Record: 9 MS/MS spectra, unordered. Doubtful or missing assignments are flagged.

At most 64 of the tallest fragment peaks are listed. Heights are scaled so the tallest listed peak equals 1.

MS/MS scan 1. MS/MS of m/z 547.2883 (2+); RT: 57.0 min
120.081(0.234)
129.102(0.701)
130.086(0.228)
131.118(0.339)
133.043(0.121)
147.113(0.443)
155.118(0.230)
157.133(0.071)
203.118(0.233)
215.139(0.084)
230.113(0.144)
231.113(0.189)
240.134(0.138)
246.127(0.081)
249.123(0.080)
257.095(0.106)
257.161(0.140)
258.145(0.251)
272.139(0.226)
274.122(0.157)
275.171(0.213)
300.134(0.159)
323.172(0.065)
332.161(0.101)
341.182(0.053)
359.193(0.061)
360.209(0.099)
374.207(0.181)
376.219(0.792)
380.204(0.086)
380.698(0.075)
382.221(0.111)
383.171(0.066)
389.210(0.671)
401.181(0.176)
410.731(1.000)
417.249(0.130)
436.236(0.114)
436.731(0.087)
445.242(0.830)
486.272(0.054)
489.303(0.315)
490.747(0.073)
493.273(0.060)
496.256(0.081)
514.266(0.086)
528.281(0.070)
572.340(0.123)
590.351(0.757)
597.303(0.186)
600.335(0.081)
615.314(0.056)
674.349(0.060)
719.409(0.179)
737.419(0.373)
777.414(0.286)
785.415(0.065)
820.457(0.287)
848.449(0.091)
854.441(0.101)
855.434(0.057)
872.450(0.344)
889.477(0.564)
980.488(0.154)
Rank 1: LC[+57.0215]T[-18.0106]FTITQK, 0.80 or LC[+57.0215]TFT[-18.0106]ITQK, 0.10
Too few site-determining ions to place the modification firmly.
Matched peaks, assuming the first:
120.081(0.234) (F immonium)
129.102(0.701) (y1-H2O)
130.086(0.228) (y1-NH3)
131.118(0.339) (?)
133.043(0.121) (C(cam) immonium)
147.113(0.443) (y1)
155.118(0.230) (?)
157.133(0.071) (?)
203.118(0.233) (T[-18.0106]F-CO internal)
215.139(0.084) (TI internal)
230.113(0.144) (TQ internal)
231.113(0.189) (T[-18.0106]F internal)
240.134(0.138) (?)
246.127(0.081) (a2)
249.123(0.080) (FT internal)
257.095(0.106) (?)
257.161(0.140) (y2-H2O)
258.145(0.251) (y2-NH3)
272.139(0.226) (?)
274.122(0.157) (b2)
275.171(0.213) (y2)
300.134(0.159) (?)
323.172(0.065) (?)
332.161(0.101) (T[-18.0106]FT internal)
341.182(0.053) (?)
359.193(0.061) (y3-NH3)
360.209(0.099) (y6-H2O++)
374.207(0.181) (?)
376.219(0.792) (y3)
380.204(0.086) (?)
380.698(0.075) (?)
382.221(0.111) (?)
383.171(0.066) (?)
389.210(0.671) (?)
401.181(0.176) (?)
410.731(1.000) (y7++)
417.249(0.130) (?)
436.236(0.114) (?)
436.731(0.087) (?)
445.242(0.830) (T[-18.0106]FTI internal)
486.272(0.054) (?)
489.303(0.315) (y4)
490.747(0.073) (y8++)
493.273(0.060) (?)
496.256(0.081) (?)
514.266(0.086) (?)
528.281(0.070) (?)
572.340(0.123) (y5-H2O)
590.351(0.757) (y5)
597.303(0.186) (?)
600.335(0.081) (?)
615.314(0.056) (?)
674.349(0.060) (?)
719.409(0.179) (y6-H2O)
737.419(0.373) (y6)
777.414(0.286) (?)
785.415(0.065) (?)
820.457(0.287) (y7)
848.449(0.091) (?)
854.441(0.101) (?)
855.434(0.057) (?)
872.450(0.344) (?)
889.477(0.564) (?)
980.488(0.154) (y8)

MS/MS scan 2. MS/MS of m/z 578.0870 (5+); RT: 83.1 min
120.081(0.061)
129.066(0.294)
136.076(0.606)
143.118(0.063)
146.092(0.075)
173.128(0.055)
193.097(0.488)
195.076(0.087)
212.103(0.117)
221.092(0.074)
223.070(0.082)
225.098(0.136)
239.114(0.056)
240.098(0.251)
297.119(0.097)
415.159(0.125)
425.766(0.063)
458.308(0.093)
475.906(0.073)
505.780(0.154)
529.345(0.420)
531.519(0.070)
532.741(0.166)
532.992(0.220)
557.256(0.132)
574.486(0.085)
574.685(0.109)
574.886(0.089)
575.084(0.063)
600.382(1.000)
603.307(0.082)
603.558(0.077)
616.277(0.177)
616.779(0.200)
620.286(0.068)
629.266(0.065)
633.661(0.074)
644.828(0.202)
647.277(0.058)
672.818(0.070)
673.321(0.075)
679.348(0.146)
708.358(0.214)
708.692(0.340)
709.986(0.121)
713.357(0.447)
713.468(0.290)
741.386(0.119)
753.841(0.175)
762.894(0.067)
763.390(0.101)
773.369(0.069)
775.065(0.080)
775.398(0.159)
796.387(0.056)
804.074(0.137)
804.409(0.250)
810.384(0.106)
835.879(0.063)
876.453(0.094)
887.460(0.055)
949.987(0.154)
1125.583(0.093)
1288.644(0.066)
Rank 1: QQGYSTVSHFNIVHYDC[+57.0215]HLAAVRLA, 0.99
Cleavage: one end was not made by the enzyme
Matched peaks:
120.081(0.061) (F immonium)
129.066(0.294) (?)
136.076(0.606) (Y immonium)
143.118(0.063) (?)
146.092(0.075) (?)
173.128(0.055) (?)
193.097(0.488) (GY-CO internal)
195.076(0.087) (?)
212.103(0.117) (?)
221.092(0.074) (GY internal)
223.070(0.082) (?)
225.098(0.136) (SH internal)
239.114(0.056) (b2-H2O)
240.098(0.251) (b2-NH3)
297.119(0.097) (b3-NH3)
415.159(0.125) (?)
425.766(0.063) (y8++)
458.308(0.093) (y4)
475.906(0.073) (y12+++)
505.780(0.154) (y9++)
529.345(0.420) (y5)
531.519(0.070) (?)
532.741(0.166) (?)
532.992(0.220) (?)
557.256(0.132) (?)
574.486(0.085) (precursor-H2O^5)
574.685(0.109) (precursor-NH3^5)
574.886(0.089) (precursor-NH3^5 iso1)
575.084(0.063) (precursor-NH3^5 iso2)
600.382(1.000) (y6)
603.307(0.082) (?)
603.558(0.077) (?)
616.277(0.177) (b11-H2O++)
616.779(0.200) (b11-H2O++ iso1)
620.286(0.068) (?)
629.266(0.065) (?)
633.661(0.074) (y16+++)
644.828(0.202) (y11++)
647.277(0.058) (b6-H2O)
672.818(0.070) (b12-H2O++)
673.321(0.075) (b12-H2O++ iso1)
679.348(0.146) (y17+++)
708.358(0.214) (y18+++)
708.692(0.340) (y18+++ iso1)
709.986(0.121) (?)
713.357(0.447) (y12++)
713.468(0.290) (y7)
741.386(0.119) (y19+++)
753.841(0.175) (?)
762.894(0.067) (y13++)
763.390(0.101) (y13++ iso1)
773.369(0.069) (?)
775.065(0.080) (y20+++)
775.398(0.159) (y20+++ iso1)
796.387(0.056) (?)
804.074(0.137) (y21+++)
804.409(0.250) (y21+++ iso1)
810.384(0.106) (?)
835.879(0.063) (?)
876.453(0.094) (y15++)
887.460(0.055) (?)
949.987(0.154) (y16++)
1125.583(0.093) (y10)
1288.644(0.066) (y11)

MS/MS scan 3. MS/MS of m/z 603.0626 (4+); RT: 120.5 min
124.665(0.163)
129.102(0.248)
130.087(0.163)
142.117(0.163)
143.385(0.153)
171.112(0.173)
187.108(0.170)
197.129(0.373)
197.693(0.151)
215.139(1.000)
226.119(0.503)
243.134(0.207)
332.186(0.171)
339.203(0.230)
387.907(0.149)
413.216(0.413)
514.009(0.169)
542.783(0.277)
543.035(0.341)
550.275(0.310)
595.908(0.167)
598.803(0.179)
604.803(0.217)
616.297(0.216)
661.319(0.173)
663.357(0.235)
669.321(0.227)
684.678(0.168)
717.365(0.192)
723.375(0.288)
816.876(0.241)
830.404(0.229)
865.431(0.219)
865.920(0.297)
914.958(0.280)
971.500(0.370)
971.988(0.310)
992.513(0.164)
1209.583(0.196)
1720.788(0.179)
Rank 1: ELPQLVASVIESESEILHHEK, carrying a sodium ion in place of a proton (+21.982 Da) at an undetermined site, 0.40
Matched peaks:
124.665(0.163) (?)
129.102(0.248) (y1-H2O)
130.087(0.163) (y1-NH3)
142.117(0.163) (?)
143.385(0.153) (?)
171.112(0.173) (?)
187.108(0.170) (?)
197.129(0.373) (?)
197.693(0.151) (?)
215.139(1.000) (a2)
226.119(0.503) (?)
243.134(0.207) (b2)
332.186(0.171) (y5++)
339.203(0.230) (LPQ internal)
387.907(0.149) (?)
413.216(0.413) (y3)
514.009(0.169) (?)
542.783(0.277) (?)
543.035(0.341) (?)
550.275(0.310) (y4)
595.908(0.167) (?)
598.803(0.179) (precursor-NH3++++)
604.803(0.217) (y10++)
616.297(0.216) (?)
661.319(0.173) (?)
663.357(0.235) (y5)
669.321(0.227) (?)
684.678(0.168) (?)
717.365(0.192) (?)
723.375(0.288) (?)
816.876(0.241) (?)
830.404(0.229) (?)
865.431(0.219) (y15++)
865.920(0.297) (?)
914.958(0.280) (y16++)
971.500(0.370) (y17++)
971.988(0.310) (?)
992.513(0.164) (y8)
1209.583(0.196) (?)
1720.788(0.179) (?)

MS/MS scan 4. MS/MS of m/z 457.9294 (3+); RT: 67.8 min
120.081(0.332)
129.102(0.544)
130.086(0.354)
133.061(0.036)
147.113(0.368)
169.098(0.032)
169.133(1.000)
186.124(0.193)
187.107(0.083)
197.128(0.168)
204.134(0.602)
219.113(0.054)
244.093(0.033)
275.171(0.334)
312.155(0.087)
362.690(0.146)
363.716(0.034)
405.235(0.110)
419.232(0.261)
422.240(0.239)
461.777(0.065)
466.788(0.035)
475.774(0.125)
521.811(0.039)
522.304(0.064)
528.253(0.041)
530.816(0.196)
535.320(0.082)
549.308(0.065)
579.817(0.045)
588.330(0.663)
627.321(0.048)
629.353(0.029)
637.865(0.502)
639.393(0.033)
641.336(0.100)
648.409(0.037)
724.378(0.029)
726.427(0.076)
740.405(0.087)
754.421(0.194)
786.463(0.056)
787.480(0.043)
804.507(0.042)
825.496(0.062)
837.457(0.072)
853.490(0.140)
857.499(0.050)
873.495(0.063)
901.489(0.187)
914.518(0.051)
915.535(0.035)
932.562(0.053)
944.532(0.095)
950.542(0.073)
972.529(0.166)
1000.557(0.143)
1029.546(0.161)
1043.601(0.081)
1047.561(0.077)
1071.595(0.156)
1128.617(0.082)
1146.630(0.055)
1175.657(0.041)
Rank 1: PVDQQRLIFAGK, 0.99
Cleavage: one end was not made by the enzyme
Matched peaks:
120.081(0.332) (F immonium)
129.102(0.544) (y1-H2O)
130.086(0.354) (y1-NH3)
133.061(0.036) (?)
147.113(0.368) (y1)
169.098(0.032) (?)
169.133(1.000) (a2)
186.124(0.193) (y2-H2O)
187.107(0.083) (y2-NH3)
197.128(0.168) (b2)
204.134(0.602) (y2)
219.113(0.054) (FA internal)
244.093(0.033) (DQ internal)
275.171(0.334) (y3)
312.155(0.087) (b3)
362.690(0.146) (b6++)
363.716(0.034) (?)
405.235(0.110) (?)
419.232(0.261) (b7++)
422.240(0.239) (y4)
461.777(0.065) (?)
466.788(0.035) (y8++)
475.774(0.125) (b8++)
521.811(0.039) (?)
522.304(0.064) (y9-NH3++)
528.253(0.041) (DQQR internal)
530.816(0.196) (y9++)
535.320(0.082) (y5)
549.308(0.065) (b9++)
579.817(0.045) (y10-NH3++)
588.330(0.663) (y10++)
627.321(0.048) (?)
629.353(0.029) (y11-NH3++)
637.865(0.502) (y11++)
639.393(0.033) (?)
641.336(0.100) (?)
648.409(0.037) (y6)
724.378(0.029) (b6)
726.427(0.076) (?)
740.405(0.087) (?)
754.421(0.194) (?)
786.463(0.056) (?)
787.480(0.043) (y7-NH3)
804.507(0.042) (y7)
825.496(0.062) (?)
837.457(0.072) (b7)
853.490(0.140) (?)
857.499(0.050) (?)
873.495(0.063) (?)
901.489(0.187) (?)
914.518(0.051) (?)
915.535(0.035) (y8-NH3)
932.562(0.053) (y8)
944.532(0.095) (?)
950.542(0.073) (b8)
972.529(0.166) (?)
1000.557(0.143) (?)
1029.546(0.161) (?)
1043.601(0.081) (y9-NH3)
1047.561(0.077) (?)
1071.595(0.156) (?)
1128.617(0.082) (?)
1146.630(0.055) (?)
1175.657(0.041) (y10)

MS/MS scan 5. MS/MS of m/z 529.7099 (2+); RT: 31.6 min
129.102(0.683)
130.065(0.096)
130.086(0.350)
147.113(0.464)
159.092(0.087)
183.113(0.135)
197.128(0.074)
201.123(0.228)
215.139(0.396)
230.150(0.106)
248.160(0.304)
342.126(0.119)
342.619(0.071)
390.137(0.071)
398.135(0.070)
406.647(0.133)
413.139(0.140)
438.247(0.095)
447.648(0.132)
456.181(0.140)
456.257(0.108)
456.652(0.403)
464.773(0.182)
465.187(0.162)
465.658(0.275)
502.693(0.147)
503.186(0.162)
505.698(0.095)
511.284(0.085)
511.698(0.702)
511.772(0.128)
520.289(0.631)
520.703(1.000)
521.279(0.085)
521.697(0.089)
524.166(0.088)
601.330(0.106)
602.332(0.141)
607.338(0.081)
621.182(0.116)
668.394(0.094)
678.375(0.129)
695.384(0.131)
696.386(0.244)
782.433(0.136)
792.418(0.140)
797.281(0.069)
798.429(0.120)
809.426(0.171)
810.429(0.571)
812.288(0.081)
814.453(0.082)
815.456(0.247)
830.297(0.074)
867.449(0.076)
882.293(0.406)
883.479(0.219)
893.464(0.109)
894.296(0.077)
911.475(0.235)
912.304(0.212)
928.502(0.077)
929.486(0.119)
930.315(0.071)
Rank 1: EVEENWSK + a calcium ion in place of two protons (+37.947 Da) (site open), 0.40
Matched peaks:
129.102(0.683) (y1-H2O)
130.065(0.096) (?)
130.086(0.350) (y1-NH3)
147.113(0.464) (y1)
159.092(0.087) (W immonium)
183.113(0.135) (?)
197.128(0.074) (?)
201.123(0.228) (a2)
215.139(0.396) (?)
230.150(0.106) (?)
248.160(0.304) (?)
342.126(0.119) (?)
342.619(0.071) (?)
390.137(0.071) (?)
398.135(0.070) (?)
406.647(0.133) (y6-H2O++)
413.139(0.140) (?)
438.247(0.095) (?)
447.648(0.132) (?)
456.181(0.140) (y7-H2O++)
456.257(0.108) (?)
456.652(0.403) (?)
464.773(0.182) (?)
465.187(0.162) (y7++)
465.658(0.275) (?)
502.693(0.147) (?)
503.186(0.162) (?)
505.698(0.095) (?)
511.284(0.085) (?)
511.698(0.702) (?)
511.772(0.128) (?)
520.289(0.631) (?)
520.703(1.000) (precursor-H2O++)
521.279(0.085) (?)
521.697(0.089) (?)
524.166(0.088) (?)
601.330(0.106) (?)
602.332(0.141) (?)
607.338(0.081) (?)
621.182(0.116) (b5-H2O)
668.394(0.094) (?)
678.375(0.129) (?)
695.384(0.131) (?)
696.386(0.244) (?)
782.433(0.136) (?)
792.418(0.140) (?)
797.281(0.069) (?)
798.429(0.120) (?)
809.426(0.171) (?)
810.429(0.571) (?)
812.288(0.081) (y6-H2O)
814.453(0.082) (?)
815.456(0.247) (?)
830.297(0.074) (y6)
867.449(0.076) (?)
882.293(0.406) (?)
883.479(0.219) (?)
893.464(0.109) (?)
894.296(0.077) (b7-H2O)
911.475(0.235) (?)
912.304(0.212) (b7)
928.502(0.077) (?)
929.486(0.119) (?)
930.315(0.071) (?)

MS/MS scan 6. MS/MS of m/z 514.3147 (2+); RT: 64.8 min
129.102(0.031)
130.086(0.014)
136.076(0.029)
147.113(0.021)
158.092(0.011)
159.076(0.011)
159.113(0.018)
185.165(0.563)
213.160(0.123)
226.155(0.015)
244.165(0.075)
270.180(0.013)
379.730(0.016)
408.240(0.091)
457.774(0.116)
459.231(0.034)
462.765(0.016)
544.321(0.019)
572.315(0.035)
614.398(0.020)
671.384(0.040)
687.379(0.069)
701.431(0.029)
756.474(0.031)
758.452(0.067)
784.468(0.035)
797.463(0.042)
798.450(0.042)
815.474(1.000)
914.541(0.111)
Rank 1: LVGGSTRIPK, 0.99
Cleavage: one end was not made by the enzyme
Matched peaks:
129.102(0.031) (y1-H2O)
130.086(0.014) (y1-NH3)
136.076(0.029) (?)
147.113(0.021) (y1)
158.092(0.011) (?)
159.076(0.011) (?)
159.113(0.018) (?)
185.165(0.563) (a2)
213.160(0.123) (b2)
226.155(0.015) (y2-H2O)
244.165(0.075) (y2)
270.180(0.013) (b3)
379.730(0.016) (y7++)
408.240(0.091) (y8++)
457.774(0.116) (y9++)
459.231(0.034) (?)
462.765(0.016) (?)
544.321(0.019) (?)
572.315(0.035) (?)
614.398(0.020) (y5)
671.384(0.040) (b7)
687.379(0.069) (?)
701.431(0.029) (y6)
756.474(0.031) (a8)
758.452(0.067) (y7)
784.468(0.035) (b8)
797.463(0.042) (y8-H2O)
798.450(0.042) (y8-NH3)
815.474(1.000) (y8)
914.541(0.111) (y9)

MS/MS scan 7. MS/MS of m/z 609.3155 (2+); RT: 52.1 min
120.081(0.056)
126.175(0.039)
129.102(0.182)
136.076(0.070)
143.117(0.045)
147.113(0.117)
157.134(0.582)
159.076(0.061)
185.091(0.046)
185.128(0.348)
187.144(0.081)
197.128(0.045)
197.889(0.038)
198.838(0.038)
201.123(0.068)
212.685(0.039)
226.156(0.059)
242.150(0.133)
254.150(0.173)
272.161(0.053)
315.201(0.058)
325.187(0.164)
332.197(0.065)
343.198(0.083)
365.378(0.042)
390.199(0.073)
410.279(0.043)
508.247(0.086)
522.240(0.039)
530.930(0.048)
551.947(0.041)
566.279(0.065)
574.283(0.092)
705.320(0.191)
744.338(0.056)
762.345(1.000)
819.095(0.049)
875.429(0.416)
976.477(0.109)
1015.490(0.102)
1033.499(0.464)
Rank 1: ALGTLGMT[-18.0106]TNEK, 0.45 or ALGTLGMTT[-18.0106]NEK, 0.45
Too few site-determining ions to place the modification firmly.
Matched peaks, assuming the first:
120.081(0.056) (?)
126.175(0.039) (?)
129.102(0.182) (y1-H2O)
136.076(0.070) (?)
143.117(0.045) (?)
147.113(0.117) (y1)
157.134(0.582) (a2)
159.076(0.061) (GT internal)
185.091(0.046) (T[-18.0106]T internal)
185.128(0.348) (b2)
187.144(0.081) (?)
197.128(0.045) (?)
197.889(0.038) (?)
198.838(0.038) (?)
201.123(0.068) (?)
212.685(0.039) (?)
226.156(0.059) (?)
242.150(0.133) (b3)
254.150(0.173) (LGT-H2O internal)
272.161(0.053) (LGT internal)
315.201(0.058) (a4)
325.187(0.164) (b4-H2O)
332.197(0.065) (?)
343.198(0.083) (b4)
365.378(0.042) (?)
390.199(0.073) (y3)
410.279(0.043) (?)
508.247(0.086) (y10-H2O++)
522.240(0.039) (?)
530.930(0.048) (?)
551.947(0.041) (?)
566.279(0.065) (?)
574.283(0.092) (y5)
705.320(0.191) (y6)
744.338(0.056) (y7-H2O)
762.345(1.000) (y7)
819.095(0.049) (?)
875.429(0.416) (y8)
976.477(0.109) (y9)
1015.490(0.102) (y10-H2O)
1033.499(0.464) (y10)

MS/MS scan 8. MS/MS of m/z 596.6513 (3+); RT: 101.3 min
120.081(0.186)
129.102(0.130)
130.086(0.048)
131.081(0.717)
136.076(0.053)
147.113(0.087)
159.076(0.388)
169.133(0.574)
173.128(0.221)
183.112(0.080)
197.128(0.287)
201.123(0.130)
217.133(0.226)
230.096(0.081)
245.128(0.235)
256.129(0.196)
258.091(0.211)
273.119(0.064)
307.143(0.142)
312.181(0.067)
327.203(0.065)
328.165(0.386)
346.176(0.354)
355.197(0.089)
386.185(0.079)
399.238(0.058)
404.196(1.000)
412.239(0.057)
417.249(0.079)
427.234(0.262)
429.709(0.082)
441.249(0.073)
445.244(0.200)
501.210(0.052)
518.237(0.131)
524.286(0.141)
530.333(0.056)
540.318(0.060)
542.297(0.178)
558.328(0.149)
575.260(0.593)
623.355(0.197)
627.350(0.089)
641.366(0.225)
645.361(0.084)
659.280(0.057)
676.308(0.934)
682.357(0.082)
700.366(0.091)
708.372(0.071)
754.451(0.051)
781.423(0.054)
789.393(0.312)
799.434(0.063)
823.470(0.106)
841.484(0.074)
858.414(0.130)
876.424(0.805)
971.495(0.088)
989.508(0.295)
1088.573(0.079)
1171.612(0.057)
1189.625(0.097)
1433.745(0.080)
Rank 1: SAPVPFTVLSLTGNPC[+57.0215]K, 0.99
Cleavage: one end was not made by the enzyme
Matched peaks:
120.081(0.186) (F immonium)
129.102(0.130) (y1-H2O)
130.086(0.048) (y1-NH3)
131.081(0.717) (a2)
136.076(0.053) (?)
147.113(0.087) (y1)
159.076(0.388) (b2)
169.133(0.574) (PV-CO internal)
173.128(0.221) (TV-CO internal)
183.112(0.080) (TV-H2O internal)
197.128(0.287) (PV internal)
201.123(0.130) (TV internal)
217.133(0.226) (PF-CO internal)
230.096(0.081) (PC[+57.0215]-CO internal)
245.128(0.235) (PF internal)
256.129(0.196) (b3)
258.091(0.211) (PC[+57.0215] internal)
273.119(0.064) (TGN internal)
307.143(0.142) (y2)
312.181(0.067) (?)
327.203(0.065) (a4)
328.165(0.386) (PFT-H2O internal)
346.176(0.354) (PFT internal)
355.197(0.089) (b4)
386.185(0.079) (y3-H2O)
399.238(0.058) (?)
404.196(1.000) (y3)
412.239(0.057) (?)
417.249(0.079) (?)
427.234(0.262) (?)
429.709(0.082) (y8-H2O++)
441.249(0.073) (PVPF internal)
445.244(0.200) (VPFT internal)
501.210(0.052) (y4-NH3)
518.237(0.131) (y4)
524.286(0.141) (?)
530.333(0.056) (?)
540.318(0.060) (?)
542.297(0.178) (PVPFT internal)
558.328(0.149) (PFTVL internal)
575.260(0.593) (y5)
623.355(0.197) (?)
627.350(0.089) (?)
641.366(0.225) (PVPFTV internal)
645.361(0.084) (PFTVLS internal)
659.280(0.057) (y6-NH3)
676.308(0.934) (y6)
682.357(0.082) (b7-H2O)
700.366(0.091) (b7)
708.372(0.071) (y13-H2O++)
754.451(0.051) (?)
781.423(0.054) (b8-H2O)
789.393(0.312) (y7)
799.434(0.063) (b8)
823.470(0.106) (?)
841.484(0.074) (?)
858.414(0.130) (y8-H2O)
876.424(0.805) (y8)
971.495(0.088) (y9-H2O)
989.508(0.295) (y9)
1088.573(0.079) (y10)
1171.612(0.057) (y11-H2O)
1189.625(0.097) (y11)
1433.745(0.080) (y13)

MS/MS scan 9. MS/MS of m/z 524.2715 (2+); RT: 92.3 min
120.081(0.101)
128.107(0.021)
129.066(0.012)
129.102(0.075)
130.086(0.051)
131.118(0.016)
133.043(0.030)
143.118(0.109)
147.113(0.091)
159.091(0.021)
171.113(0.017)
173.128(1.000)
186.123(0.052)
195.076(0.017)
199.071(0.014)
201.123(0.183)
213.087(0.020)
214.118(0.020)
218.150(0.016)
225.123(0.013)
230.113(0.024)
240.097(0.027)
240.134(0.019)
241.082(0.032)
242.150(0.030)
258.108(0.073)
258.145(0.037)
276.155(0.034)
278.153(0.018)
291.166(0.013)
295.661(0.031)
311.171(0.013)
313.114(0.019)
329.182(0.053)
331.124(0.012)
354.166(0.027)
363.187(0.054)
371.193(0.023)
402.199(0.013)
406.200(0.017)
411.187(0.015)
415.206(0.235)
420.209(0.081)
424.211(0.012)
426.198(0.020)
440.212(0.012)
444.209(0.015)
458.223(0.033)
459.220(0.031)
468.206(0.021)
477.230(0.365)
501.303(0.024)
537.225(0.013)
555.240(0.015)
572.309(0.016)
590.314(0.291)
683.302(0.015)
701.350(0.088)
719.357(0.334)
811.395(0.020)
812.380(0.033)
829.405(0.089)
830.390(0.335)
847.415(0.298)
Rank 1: SLQELGGSEK, 0.99
Cleavage: one end was not made by the enzyme
Matched peaks:
120.081(0.101) (?)
128.107(0.021) (?)
129.066(0.012) (?)
129.102(0.075) (y1-H2O)
130.086(0.051) (y1-NH3)
131.118(0.016) (?)
133.043(0.030) (?)
143.118(0.109) (LG-CO internal)
147.113(0.091) (y1)
159.091(0.021) (?)
171.113(0.017) (LG internal)
173.128(1.000) (a2)
186.123(0.052) (?)
195.076(0.017) (?)
199.071(0.014) (?)
201.123(0.183) (b2)
213.087(0.020) (?)
214.118(0.020) (?)
218.150(0.016) (?)
225.123(0.013) (?)
230.113(0.024) (y5-H2O++)
240.097(0.027) (QE-H2O internal)
240.134(0.019) (?)
241.082(0.032) (?)
242.150(0.030) (LQ internal)
258.108(0.073) (QE internal)
258.145(0.037) (y2-H2O)
276.155(0.034) (y2)
278.153(0.018) (?)
291.166(0.013) (?)
295.661(0.031) (y6++)
311.171(0.013) (b3-H2O)
313.114(0.019) (?)
329.182(0.053) (b3)
331.124(0.012) (GGSE internal)
354.166(0.027) (?)
363.187(0.054) (y3)
371.193(0.023) (LQE internal)
402.199(0.013) (y4-H2O)
406.200(0.017) (?)
411.187(0.015) (?)
415.206(0.235) (y8-H2O++)
420.209(0.081) (y4)
424.211(0.012) (y8++)
426.198(0.020) (?)
440.212(0.012) (b4-H2O)
444.209(0.015) (?)
458.223(0.033) (b4)
459.220(0.031) (y5-H2O)
468.206(0.021) (?)
477.230(0.365) (y5)
501.303(0.024) (?)
537.225(0.013) (?)
555.240(0.015) (?)
572.309(0.016) (y6-H2O)
590.314(0.291) (y6)
683.302(0.015) (?)
701.350(0.088) (y7-H2O)
719.357(0.334) (y7)
811.395(0.020) (?)
812.380(0.033) (?)
829.405(0.089) (y8-H2O)
830.390(0.335) (y8-NH3)
847.415(0.298) (y8)

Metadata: Protein cleavage by trypsin. Instrument used: Orbitrap Exploris 480. Fragmentation used: HCD.